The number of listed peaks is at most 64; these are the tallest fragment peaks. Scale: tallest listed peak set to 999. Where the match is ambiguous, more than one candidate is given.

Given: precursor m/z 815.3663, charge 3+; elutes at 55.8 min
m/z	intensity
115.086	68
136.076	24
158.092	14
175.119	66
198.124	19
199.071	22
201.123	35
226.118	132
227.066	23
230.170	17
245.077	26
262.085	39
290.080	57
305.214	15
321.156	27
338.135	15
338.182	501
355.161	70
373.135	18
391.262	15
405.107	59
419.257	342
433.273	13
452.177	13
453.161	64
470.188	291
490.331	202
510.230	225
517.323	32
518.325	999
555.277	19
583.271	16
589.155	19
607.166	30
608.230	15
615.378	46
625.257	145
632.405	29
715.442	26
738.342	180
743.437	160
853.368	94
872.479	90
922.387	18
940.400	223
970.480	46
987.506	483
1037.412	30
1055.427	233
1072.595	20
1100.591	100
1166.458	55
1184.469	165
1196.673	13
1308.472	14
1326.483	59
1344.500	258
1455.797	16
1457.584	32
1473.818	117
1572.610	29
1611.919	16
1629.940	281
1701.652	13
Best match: [TMTpro]-NVPQEDIC[Carbamidomethyl]EDSDIDGDYR (99%)
PTMs: a TMTpro tag on the N-terminus and carbamidomethylation on C8; Chemical formula: C94[13C]7H155N25[15N]2O41S; Theoretical neutral mass: 2443.0770 Da; Precursor error: +0.0 ppm; Share of listed intensity explained: 87%; Protein: Karyopherin subunit alpha 4 (Kpna4, F7FQB8); Observed mass: 2443.077 Da; Residues whose order the peaks leave open: G15-D16
What each peak is: 136.076: Y immonium; 158.092: y1-NH3; 175.119: y1; 198.124: int. PQ-CO; 226.118: int. PQ; 227.066: int. ED-H2O; 245.077: int. ED; 262.085: int. C[Carbamidomethyl]E-CO; 290.080: int. C[Carbamidomethyl]E; 305.214: intact tag; 321.156: y2-NH3; 338.182: y2; 355.161: int. PQE; 373.135: int. QED; 391.262: a1; 405.107: int. C[Carbamidomethyl]ED; 419.257: b1; 470.188: int. PQED; 490.331: a2; 510.230: y4; 518.325: b2; 583.271: int. PQEDI; 608.230: y5-NH3; 615.378: b3; 625.257: y5; 715.442: a4; 738.342: y6; 743.437: b4; 853.368: y7; 872.479: b5; 922.387: y8-H2O; 940.400: y8; 970.480: b6-NH3; 987.506: b6; 1037.412: y9-H2O; 1055.427: y9; 1072.595: a7; 1100.591: b7; 1166.458: y10-H2O; 1184.469: y10; 1326.483: y11-H2O; 1344.500: y11; 1457.584: y12; 1572.610: y13; 1701.652: y14

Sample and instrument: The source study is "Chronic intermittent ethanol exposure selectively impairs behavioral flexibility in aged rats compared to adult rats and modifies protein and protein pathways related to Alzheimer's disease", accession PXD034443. Material from Rattus norvegicus was analysed. Sample details: material: hippocampus; time: aged (70 weeks old at start); tmt mix: ethanol gavage and water gavage rats; fraction: 21. Digestion was done with trypsin. Instrument of acquisition: Q Exactive HF.